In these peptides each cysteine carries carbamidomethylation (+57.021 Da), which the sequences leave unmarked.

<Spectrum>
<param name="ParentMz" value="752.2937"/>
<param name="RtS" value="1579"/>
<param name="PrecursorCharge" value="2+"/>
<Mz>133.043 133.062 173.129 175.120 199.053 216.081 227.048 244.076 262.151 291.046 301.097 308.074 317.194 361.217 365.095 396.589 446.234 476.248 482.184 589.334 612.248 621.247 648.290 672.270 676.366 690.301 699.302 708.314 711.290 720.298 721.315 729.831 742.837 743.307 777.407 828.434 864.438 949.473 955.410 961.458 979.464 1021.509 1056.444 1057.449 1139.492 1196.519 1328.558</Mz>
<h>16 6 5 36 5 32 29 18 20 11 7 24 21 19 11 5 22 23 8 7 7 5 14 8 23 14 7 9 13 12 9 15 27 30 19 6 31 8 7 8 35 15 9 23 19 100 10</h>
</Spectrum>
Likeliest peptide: CM(ox)GCDSTSIDVSR [0.99]
Formula: C55H94N18O25S3; Error: -4.7 ppm; Explained intensity: 54%; Protein: DNA, SC023 (AO090023000918, Q2UGA3); Residues: 243-255; Organism: Aspergillus oryzae
Interpreted peaks: a1 133.043; y1 175.120; b2-CH4SO 244.076; y2 262.151; b3-CH4SO 301.097; b2 308.074; y3 361.217; b3 365.095; y4 476.248; y5 589.334; y12^2+ 672.270; y6 676.366; parent-CH4SO^2+ 720.298; y7 777.407; y8 864.438; y9-H2O 961.458; y9 979.464; y10 1139.492; y11 1196.519

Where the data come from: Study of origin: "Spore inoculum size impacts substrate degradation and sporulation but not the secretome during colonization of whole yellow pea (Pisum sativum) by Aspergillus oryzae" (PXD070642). Species listed for the study: Lathyrus oleraceus and Aspergillus oryzae RIB40. Enzymatic digestion was performed using trypsin. The data come from Orbitrap Exploris 480.